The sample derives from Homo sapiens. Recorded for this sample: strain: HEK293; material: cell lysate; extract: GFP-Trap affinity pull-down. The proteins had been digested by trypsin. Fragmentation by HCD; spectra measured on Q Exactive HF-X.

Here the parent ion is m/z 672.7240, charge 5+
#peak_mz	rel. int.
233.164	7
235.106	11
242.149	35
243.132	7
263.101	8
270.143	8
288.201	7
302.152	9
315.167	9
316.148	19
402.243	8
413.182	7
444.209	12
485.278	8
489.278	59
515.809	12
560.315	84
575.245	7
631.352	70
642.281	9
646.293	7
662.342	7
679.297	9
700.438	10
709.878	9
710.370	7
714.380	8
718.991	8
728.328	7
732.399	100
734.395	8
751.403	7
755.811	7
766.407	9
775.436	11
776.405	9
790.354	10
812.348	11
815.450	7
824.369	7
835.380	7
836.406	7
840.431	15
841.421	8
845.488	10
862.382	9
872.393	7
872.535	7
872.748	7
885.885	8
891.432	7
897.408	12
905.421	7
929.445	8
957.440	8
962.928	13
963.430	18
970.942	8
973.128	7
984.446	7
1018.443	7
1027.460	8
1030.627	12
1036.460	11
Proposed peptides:
  SDLQMAVLSFEKDDDHNGHIDFITAASNLR (confidence 90%)
Chemical formula: C144H223N41O50S; Precursor mass error: -1.5 ppm; Share of listed intensity explained: 58%; Protein: Ubiquitin-like modifier-activating enzyme 6 (UBA6, A0AVT1); Protein positions: 840-869; Measured neutral mass: 3358.584 Da
Fragment assignments: 235.106 -> int. SF; 242.149 -> int. LQ; 263.101 -> int. DF; 288.201 -> y2; 302.152 -> int. MAV; 315.167 -> int. SNL; 316.148 -> b3; 402.243 -> y3; 444.209 -> b4; 489.278 -> y4; 560.315 -> y5; 575.245 -> b5; 631.352 -> y6; 646.293 -> b6; 714.380 -> y7-H2O; 728.328 -> b7-NH3; 732.399 -> y7; 790.354 -> b14(2+); 840.431 -> b8-H2O; 841.421 -> b8-NH3; 845.488 -> y8